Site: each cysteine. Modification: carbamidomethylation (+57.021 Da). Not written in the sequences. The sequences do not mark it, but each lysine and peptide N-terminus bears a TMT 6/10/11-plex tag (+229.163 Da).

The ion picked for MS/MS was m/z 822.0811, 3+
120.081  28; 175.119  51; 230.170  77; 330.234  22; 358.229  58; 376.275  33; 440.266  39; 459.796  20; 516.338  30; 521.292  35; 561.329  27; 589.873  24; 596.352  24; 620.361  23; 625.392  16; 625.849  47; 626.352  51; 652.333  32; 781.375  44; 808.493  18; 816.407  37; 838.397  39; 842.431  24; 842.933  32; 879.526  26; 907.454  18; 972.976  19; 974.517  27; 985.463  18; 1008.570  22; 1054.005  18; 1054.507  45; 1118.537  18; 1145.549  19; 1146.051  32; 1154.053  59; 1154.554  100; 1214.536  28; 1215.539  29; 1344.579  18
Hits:
1. QYMEGFNDELEAFKER (0.99)
Modified residues: only the fixed ones
Formula: C104[13C]8H168N24[15N]2O34S
Precursor error: +2.8 ppm
Matched intensity: 68%
Bonds covered: 12 of 15
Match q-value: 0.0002
From protein: Hsp90 co-chaperone Cdc37 (CDC37, Q16543)
Protein positions: 247-262
Protein's organism: Homo sapiens
Measured neutral mass: 2463.221 Da
Peaks accounted for: 230.17 whole tag, 358.23 b1, 626.35 y8++ isotope, 175.12 y1, 625.85 y8++, 1054.51 y15++ isotope, 781.38 b4, 838.40 b5, 440.27 y5++, 816.41 precursor-NH3+++, 521.29 b2, 842.93 y12++ isotope, 1146.05 b15++ isotope, 652.33 b3, 1215.54 b8 isotope, 1214.54 b8, 120.08 immonium F, 561.33 y7++, 879.53 y5, 842.43 y12++, 1008.57 y6, 330.23 a1, 1145.55 b15++, 1054.01 y15++, 985.46 b6, 808.49 y4

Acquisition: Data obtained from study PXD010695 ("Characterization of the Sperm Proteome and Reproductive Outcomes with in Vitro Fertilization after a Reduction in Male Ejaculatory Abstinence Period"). The sample originates from Homo sapiens. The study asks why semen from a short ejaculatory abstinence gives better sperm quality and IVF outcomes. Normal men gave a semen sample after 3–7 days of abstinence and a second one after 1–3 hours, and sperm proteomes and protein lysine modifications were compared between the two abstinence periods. The sample: material: sperm from semen; clinical group: normal. Proteins were digested with trypsin. The measurements used Orbitrap Fusion as the mass spectrometer and HCD for fragmentation.